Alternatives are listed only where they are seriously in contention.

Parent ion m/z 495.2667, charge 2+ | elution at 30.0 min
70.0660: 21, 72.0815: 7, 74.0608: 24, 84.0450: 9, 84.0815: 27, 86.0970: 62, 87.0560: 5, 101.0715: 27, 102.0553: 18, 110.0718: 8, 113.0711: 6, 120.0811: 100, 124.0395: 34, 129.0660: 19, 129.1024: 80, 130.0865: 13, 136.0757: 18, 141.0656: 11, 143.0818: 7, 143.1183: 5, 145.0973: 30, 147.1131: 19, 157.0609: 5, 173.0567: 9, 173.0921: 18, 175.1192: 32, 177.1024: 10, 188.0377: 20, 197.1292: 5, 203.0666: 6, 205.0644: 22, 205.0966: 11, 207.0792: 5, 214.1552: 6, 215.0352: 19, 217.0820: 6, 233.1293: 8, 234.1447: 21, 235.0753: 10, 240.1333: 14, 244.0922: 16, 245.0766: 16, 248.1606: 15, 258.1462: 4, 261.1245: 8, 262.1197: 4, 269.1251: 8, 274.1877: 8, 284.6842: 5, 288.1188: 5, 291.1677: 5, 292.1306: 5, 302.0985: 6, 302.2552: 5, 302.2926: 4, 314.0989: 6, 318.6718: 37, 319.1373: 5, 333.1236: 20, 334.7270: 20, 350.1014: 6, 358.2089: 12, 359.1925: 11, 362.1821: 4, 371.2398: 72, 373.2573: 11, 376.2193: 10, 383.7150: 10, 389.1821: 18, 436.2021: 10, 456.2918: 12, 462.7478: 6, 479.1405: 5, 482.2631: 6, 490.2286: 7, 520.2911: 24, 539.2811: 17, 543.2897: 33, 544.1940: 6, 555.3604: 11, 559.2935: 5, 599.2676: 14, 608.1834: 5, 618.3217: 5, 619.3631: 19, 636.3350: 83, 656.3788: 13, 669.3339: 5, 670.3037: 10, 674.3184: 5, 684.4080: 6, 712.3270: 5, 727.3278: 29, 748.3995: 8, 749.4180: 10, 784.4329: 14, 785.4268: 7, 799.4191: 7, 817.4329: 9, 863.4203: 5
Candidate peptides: {"TADGAALVSGK": "fairly high"}
Calculated monoisotopic mass: 988.5189 Da
Explained intensity: 19%
Backbone bonds with an ion: 4 of 10
Fragment ions: imm V = 72.0815 | a1 = 74.0608 | imm K-17 = 84.0815 | imm L/I = 86.0970 | y1-18 = 129.1024 | y1-17 = 130.0865 | a2 = 145.0973 | y1 = 147.1131 | b2 = 173.0921 | b3 = 288.1188 | y3 = 291.1677 | y8-18 = 684.4080
Further peaks fit a co-eluting peptide: M(+15.99)SDEEKLPYQTK, charge 3, m/z 495.57; its peaks: b2 = 235.0753 | y2 = 248.1606 | b3 = 350.1014 | y3 = 376.2193 | y4 = 539.2811 | b5 = 608.1834 | y5 = 636.3350 | y6 = 749.4180

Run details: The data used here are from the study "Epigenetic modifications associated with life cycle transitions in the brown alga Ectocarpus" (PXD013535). The sample originates from Ectocarpus siliculosus. Conditions of this sample: strain: Ec32; material: histones from isolated nuclei; extract: acid-extracted histones, SDS-PAGE gel band, protease digest. Digestion was done with trypsin. These are HCD spectra acquired on Q Exactive HF-X.